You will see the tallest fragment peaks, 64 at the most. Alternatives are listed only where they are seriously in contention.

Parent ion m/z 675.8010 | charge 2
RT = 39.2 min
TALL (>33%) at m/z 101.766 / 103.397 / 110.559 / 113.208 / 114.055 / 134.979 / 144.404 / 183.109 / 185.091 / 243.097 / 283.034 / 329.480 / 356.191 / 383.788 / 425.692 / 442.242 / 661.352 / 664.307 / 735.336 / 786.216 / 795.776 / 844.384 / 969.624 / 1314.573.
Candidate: [+42.0106]-AETNGTAGMEATR
P(correct): 0.90
Molecular formula: C52H87N17O23S
Calculated mass: 1349.5881 Da
Precursor error: -0.5 ppm
Intensity explained: 19%
Backbone bonds with an ion: 4 of 12
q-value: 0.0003
Order taken from the database: T3-T6, G8-R13
Peak identities: 735.34 (y7) | 114.06 (b1) | 664.31 (y6) | 243.10 (b2)

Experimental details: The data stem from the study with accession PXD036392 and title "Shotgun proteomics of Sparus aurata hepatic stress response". Biological source: Sparus aurata. Proteolytic enzyme: trypsin. These spectra were measured on Q Exactive.